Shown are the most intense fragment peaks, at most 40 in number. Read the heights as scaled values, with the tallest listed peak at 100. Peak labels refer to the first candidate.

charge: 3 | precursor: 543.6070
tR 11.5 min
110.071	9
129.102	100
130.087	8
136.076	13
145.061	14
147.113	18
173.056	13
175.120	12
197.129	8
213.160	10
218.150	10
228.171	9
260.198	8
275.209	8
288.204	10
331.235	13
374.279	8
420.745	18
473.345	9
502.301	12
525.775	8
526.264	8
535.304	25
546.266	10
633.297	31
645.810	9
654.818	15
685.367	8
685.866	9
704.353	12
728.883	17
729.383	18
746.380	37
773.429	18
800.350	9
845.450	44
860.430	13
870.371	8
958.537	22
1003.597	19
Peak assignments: y1 at 147.113, y2 at 275.209, y3 at 374.279, y4 at 473.345, y9 at 1003.597, y9++ at 502.301, y12++ at 685.367, y13++ at 728.883, b2 at 173.056, y1-H2O at 129.102, y1-NH3 at 130.087, a2 at 145.061, H immonium at 110.071, Y immonium at 136.076, y12++ M+1 at 685.866, y13++ M+1 at 729.383
Proposed peptide: N[Deamidated]GSDNHPGVNYVVKK
How sure: high
Not ruled out: none
Modifications: deamidation on N1
Chemical formula: C70H109N21O24
Backbone bonds with an ion: 7 of 14
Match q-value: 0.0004
Neutral mass: 1627.799 Da
Stretches of unproven order: N1-G2, D4-H6, P7-Y11

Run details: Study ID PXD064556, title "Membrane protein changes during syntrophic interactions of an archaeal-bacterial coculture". Species listed for the study: Nitratidesulfovibrio vulgaris str. Hildenborough and Methanococcus maripaludis S2. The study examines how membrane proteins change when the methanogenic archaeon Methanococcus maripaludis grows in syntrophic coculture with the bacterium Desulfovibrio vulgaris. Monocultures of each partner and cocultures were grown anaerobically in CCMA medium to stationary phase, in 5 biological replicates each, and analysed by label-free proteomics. Experimental condition: treatment: monoculture; material: whole cells; medium: CCMA medium, anaerobic, 37 °C; time: stationary phase. Protease used: trypsin. Which instrument and fragmentation? Orbitrap Exploris 480 and HCD.